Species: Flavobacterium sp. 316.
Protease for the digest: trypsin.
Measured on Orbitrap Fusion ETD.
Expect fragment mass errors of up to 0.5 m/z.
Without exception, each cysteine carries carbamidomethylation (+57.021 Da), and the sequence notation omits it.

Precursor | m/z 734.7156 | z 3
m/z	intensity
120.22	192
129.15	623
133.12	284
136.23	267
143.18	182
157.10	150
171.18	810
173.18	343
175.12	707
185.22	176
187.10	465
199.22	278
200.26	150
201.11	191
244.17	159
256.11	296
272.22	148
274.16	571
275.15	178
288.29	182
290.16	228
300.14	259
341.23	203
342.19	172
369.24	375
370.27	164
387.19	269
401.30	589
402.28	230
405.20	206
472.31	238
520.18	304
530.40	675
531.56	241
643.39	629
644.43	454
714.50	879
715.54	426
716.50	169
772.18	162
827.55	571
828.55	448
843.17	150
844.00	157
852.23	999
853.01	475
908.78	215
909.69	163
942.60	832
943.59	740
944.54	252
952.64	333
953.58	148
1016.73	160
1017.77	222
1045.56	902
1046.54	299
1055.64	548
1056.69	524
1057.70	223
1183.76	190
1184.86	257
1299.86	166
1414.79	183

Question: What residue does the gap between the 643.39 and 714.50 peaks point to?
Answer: With a residue mass of 71.04, alanine (A) matches the gap of 71.11.

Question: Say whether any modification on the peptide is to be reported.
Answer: No, nothing to report.

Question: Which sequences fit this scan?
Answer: IGESICEDDKLDLALEILR
Confidence in the match: 0.99

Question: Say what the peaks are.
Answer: 852.23 is y14++, 714.50 is y6, 942.60 is y8, 171.18 is b2, 175.12 is y1, 530.40 is y4, 643.39 is y5, 401.30 is y3, 827.55 is y7, 1055.64 is y9, 715.54 is y6 iso1, 369.24 is b4-H2O, 387.19 is b4, 300.14 is b3, 531.56 is y4 iso1, 908.78 is y15++, 201.11 is y3++, 1183.76 is y10, 143.18 is a2, 288.29 is y2, 772.18 is y13++, 1016.73 is y17++, 843.17 is y14-H2O++, 157.10 is y1-H2O, 272.22 is a3

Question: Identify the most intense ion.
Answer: m/z 852.23 is assigned as y14++, that is, the last 14 residues (CEDDKLDLALEILR), charge 2+.